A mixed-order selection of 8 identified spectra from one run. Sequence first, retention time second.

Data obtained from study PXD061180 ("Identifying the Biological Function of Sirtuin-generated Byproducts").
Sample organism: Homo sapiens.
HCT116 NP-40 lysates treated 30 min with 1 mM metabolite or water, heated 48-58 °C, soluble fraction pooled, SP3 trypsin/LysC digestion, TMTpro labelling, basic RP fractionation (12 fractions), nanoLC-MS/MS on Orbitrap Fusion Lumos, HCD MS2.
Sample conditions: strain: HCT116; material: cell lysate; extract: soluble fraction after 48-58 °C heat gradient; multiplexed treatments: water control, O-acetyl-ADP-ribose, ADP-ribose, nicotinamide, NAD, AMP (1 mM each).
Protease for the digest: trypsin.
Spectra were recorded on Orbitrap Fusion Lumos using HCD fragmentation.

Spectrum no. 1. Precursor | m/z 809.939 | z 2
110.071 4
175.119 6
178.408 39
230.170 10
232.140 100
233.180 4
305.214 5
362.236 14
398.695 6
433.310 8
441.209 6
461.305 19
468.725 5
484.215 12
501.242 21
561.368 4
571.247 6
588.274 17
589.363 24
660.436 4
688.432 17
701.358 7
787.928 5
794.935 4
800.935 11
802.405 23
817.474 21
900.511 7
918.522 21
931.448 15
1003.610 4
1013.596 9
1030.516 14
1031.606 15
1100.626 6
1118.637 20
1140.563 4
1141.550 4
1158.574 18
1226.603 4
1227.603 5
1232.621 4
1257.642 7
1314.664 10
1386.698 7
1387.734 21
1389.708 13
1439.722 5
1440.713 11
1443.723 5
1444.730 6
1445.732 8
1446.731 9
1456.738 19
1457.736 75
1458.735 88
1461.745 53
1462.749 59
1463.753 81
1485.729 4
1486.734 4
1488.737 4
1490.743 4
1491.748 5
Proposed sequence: (+304.21)-GVQVETISPGDGR
Conf.: 0.99
Matched peaks:
175.12: y1 +R
232.14: y2 +G
501.24: y5 +PGD
588.27: y6 +S
701.36: y7 +I
802.41: y8 +T
931.45: y9 +E
1030.52: y10 +V
1158.57: y11 +Q
1257.64: y12 +V
362.24: b1 +(+304.21)-G
461.31: b2 +V
589.36: b3 +Q
688.43: b4 +V
817.47: b5 +E
918.52: b6 +T
1031.61: b7 +I
1118.64: b8 +S
1387.73: b11 +PGD
484.22: y5-NH3
571.25: y6-NH3
1140.56: y11-H2O
1141.55: y11-NH3
900.51: b6-H2O
1013.60: b7-H2O
1100.63: b8-H2O
433.31: a2
561.37: a3
660.44: a4
1003.61: a7
800.94: p-H2O 2+
305.21: whole tag
RT: 20.0 min

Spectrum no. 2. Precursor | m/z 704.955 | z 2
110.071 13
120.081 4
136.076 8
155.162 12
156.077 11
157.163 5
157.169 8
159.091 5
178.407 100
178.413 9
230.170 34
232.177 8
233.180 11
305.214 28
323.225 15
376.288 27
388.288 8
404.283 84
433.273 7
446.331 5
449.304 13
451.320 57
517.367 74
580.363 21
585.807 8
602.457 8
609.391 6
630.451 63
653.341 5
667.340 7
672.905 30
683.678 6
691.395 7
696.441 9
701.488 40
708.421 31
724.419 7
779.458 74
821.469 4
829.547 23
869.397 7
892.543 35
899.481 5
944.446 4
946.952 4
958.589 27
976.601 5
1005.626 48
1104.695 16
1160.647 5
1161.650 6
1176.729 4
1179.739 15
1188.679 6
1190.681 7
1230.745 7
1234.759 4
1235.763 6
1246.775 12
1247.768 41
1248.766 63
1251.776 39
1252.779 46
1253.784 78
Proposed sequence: (+304.21)-VLIAQEK(+304.21)
Conf.: 0.99
Matched peaks:
451.32: y1 +K(+304.21)
580.36: y2 +E
708.42: y3 +Q
779.46: y4 +A
892.54: y5 +I
1005.63: y6 +L
404.28: b1 +(+304.21)-V
517.37: b2 +L
630.45: b3 +I
701.49: b4 +A
829.55: b5 +Q
958.59: b6 +E
691.40: y3-NH3
376.29: a1
602.46: a3
696.44: p-NH3 2+
305.21: whole tag
RT: 32.4 min

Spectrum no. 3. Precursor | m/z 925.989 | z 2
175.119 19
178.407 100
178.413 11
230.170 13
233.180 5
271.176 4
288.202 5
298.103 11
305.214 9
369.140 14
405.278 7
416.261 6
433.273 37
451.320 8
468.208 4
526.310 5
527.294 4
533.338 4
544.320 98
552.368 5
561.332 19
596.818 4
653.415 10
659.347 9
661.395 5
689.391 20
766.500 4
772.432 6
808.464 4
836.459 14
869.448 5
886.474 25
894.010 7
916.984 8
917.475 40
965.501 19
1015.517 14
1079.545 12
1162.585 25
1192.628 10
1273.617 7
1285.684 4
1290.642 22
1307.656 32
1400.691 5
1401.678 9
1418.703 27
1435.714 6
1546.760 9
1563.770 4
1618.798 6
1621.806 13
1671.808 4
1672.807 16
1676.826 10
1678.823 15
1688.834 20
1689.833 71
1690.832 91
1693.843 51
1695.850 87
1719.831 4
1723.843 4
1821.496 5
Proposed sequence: (+304.21)-QQQFENLDQQLR
Conf.: 0.99
Matched peaks:
175.12: y1 +R
288.20: y2 +L
416.26: y3 +Q
544.32: y4 +Q
659.35: y5 +D
772.43: y6 +L
886.47: y7 +N
1015.52: y8 +E
1162.59: y9 +F
1290.64: y10 +Q
1418.70: y11 +Q
433.27: b1 +(+304.21)-Q
561.33: b2 +Q
689.39: b3 +Q
836.46: b4 +F
965.50: b5 +E
1079.55: b6 +N
1192.63: b7 +L
1307.66: b8 +D
1435.71: b9 +Q
1563.77: b10 +Q
271.18: y2-NH3
526.31: y4-H2O
527.29: y4-NH3
869.45: y7-NH3
1273.62: y10-NH3
1400.69: y11-H2O
1401.68: y11-NH3
405.28: a1
533.34: a2
661.40: a3
808.46: a4
916.98: p-H2O 2+
917.48: p-NH3 2+
305.21: whole tag
RT: 28.3 min

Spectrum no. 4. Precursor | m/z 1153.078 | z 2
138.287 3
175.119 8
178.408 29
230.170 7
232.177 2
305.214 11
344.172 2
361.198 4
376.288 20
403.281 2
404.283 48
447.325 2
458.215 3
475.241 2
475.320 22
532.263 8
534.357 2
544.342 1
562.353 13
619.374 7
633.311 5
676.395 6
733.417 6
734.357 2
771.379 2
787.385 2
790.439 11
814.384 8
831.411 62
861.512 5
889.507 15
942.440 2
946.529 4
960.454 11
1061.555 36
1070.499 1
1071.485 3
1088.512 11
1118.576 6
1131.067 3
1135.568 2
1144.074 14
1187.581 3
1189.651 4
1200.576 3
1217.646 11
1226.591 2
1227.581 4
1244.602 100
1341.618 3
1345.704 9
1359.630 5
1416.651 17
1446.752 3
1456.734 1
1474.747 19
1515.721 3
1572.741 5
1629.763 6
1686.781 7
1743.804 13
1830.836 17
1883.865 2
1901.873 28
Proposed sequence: (+304.21)-VASGGGGVGDGVQEPTTGNWR
Conf.: 0.99
Matched peaks:
175.12: y1 +R
361.20: y2 +W
475.24: y3 +N
532.26: y4 +G
633.31: y5 +T
734.36: y6 +T
831.41: y7 +P
960.45: y8 +E
1088.51: y9 +Q
1187.58: y10 +V
1244.60: y11 +G
1359.63: y12 +D
1416.65: y13 +G
1515.72: y14 +V
1572.74: y15 +G
1629.76: y16 +G
1686.78: y17 +G
1743.80: y18 +G
1830.84: y19 +S
1901.87: y20 +A
404.28: b1 +(+304.21)-V
475.32: b2 +A
562.35: b3 +S
619.37: b4 +G
676.40: b5 +G
733.42: b6 +G
790.44: b7 +G
889.51: b8 +V
946.53: b9 +G
1061.56: b10 +D
1118.58: b11 +G
1217.65: b12 +V
1345.70: b13 +Q
1474.75: b14 +E
344.17: y2-NH3
458.22: y3-NH3
814.38: y7-NH3
942.44: y8-H2O
1070.50: y9-H2O
1071.49: y9-NH3
1226.59: y11-H2O
1227.58: y11-NH3
1341.62: y12-H2O
1883.87: y20-H2O
544.34: b3-H2O
1456.73: b14-H2O
376.29: a1
447.33: a2
534.36: a3
861.51: a8
1189.65: a12
1446.75: a14
1144.07: p-H2O 2+
305.21: whole tag
RT: 24.0 min

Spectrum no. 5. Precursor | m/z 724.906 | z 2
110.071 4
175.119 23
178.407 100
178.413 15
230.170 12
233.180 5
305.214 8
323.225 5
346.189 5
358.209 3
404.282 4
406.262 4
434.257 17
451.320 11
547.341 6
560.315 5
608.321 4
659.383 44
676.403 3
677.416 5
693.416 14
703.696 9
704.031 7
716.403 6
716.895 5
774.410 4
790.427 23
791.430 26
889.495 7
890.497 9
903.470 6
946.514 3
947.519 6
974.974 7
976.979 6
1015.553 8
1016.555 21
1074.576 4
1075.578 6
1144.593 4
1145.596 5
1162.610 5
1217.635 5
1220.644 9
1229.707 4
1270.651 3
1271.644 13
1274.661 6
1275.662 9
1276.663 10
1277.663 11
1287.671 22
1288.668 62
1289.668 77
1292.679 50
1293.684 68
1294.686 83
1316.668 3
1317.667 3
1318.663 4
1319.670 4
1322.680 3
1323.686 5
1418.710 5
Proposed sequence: (+304.21)-ELQDVGQSLR
Conf.: 0.99
Matched peaks:
175.12: y1 +R
560.32: y5
659.38: y6 +V
774.41: y7 +D
1015.55: y9 +LQ
434.26: b1 +(+304.21)-E
547.34: b2 +L
790.43: b4 +QD
889.50: b5 +V
946.51: b6 +G
1074.58: b7 +Q
358.21: y3-NH3
406.26: a1
305.21: whole tag
RT: 25.6 min

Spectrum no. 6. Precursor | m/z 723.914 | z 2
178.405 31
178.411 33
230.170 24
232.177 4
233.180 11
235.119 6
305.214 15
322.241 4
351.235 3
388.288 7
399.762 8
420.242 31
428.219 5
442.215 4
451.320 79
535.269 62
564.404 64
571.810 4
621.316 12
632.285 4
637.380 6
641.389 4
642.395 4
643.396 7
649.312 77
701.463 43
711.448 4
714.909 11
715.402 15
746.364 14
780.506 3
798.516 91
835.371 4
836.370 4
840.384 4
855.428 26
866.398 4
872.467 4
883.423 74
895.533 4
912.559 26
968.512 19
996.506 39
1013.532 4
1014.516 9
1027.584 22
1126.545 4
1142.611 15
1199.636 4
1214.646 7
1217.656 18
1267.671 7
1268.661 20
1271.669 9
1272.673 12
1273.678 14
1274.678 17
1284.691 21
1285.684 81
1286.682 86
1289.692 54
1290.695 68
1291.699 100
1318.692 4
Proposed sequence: (+304.21)-DDNPHLK(+304.21)
Conf.: 0.99
Matched peaks:
451.32: y1 +K(+304.21)
564.40: y2 +L
701.46: y3 +H
798.52: y4 +P
399.76: y4 2+
912.56: y5 +N
1027.58: y6 +D
420.24: b1 +(+304.21)-D
535.27: b2 +D
649.31: b3 +N
746.36: b4 +P
883.42: b5 +H
442.22: b5 2+
996.51: b6 +L
780.51: y4-H2O
895.53: y5-NH3
632.29: b3-NH3
866.40: b5-NH3
621.32: a3
855.43: a5
968.51: a6
714.91: p-H2O 2+
715.40: p-NH3 2+
235.12: int. PH
305.21: whole tag
RT: 10.8 min

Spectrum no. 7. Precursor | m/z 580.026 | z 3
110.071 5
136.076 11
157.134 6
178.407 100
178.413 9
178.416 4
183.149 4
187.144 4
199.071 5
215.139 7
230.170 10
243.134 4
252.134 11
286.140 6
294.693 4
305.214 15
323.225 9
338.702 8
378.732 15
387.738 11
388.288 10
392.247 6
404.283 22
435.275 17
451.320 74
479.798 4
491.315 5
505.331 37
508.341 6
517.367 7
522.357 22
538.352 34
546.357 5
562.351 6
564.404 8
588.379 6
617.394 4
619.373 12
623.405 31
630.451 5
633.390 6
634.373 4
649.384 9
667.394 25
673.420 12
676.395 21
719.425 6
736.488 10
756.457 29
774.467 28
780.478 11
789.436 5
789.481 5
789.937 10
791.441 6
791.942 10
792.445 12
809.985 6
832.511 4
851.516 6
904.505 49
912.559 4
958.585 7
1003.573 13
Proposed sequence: (+304.21)-SIPATLALESK(+304.21)
Conf.: 0.99
Matched peaks:
451.32: y1 +K(+304.21)
538.35: y2 +S
667.39: y3 +E
780.48: y4 +L
851.52: y5 +A
392.25: b1 +(+304.21)-S
505.33: b2 +I
673.42: b4 +PA
774.47: b5 +T
958.59: b7 +LA
649.38: y3-H2O
756.46: b5-H2O
305.21: whole tag
RT: 57.2 min

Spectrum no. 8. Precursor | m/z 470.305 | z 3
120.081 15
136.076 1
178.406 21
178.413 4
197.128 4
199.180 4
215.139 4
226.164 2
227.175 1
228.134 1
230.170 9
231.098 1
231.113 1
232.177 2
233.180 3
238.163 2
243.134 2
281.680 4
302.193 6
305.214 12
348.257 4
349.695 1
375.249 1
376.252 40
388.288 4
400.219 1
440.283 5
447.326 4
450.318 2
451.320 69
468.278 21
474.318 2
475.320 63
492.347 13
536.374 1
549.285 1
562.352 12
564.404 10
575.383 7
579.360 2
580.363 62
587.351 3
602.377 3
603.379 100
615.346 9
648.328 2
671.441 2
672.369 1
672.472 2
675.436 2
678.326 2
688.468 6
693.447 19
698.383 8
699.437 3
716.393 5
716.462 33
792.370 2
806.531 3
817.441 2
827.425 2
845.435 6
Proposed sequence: (+304.21)-QVAIIEK(+304.21)
Conf.: 0.85
Lower-ranked matches: anything else, 0.15
Matched peaks:
451.32: y1 +K(+304.21)
226.16: y1 2+
580.36: y2 +E
693.45: y3 +I
806.53: y4 +I
603.38: b3 +(+304.21)-QVA
716.46: b4 +I
562.35: y2-H2O
281.68: y2-H2O 2+
675.44: y3-H2O
699.44: b4-NH3
575.38: a3
688.47: a4
199.18: int. II-CO
215.14: int. IE-CO
227.18: int. II
243.13: int. IE
305.21: whole tag
RT: 43.5 min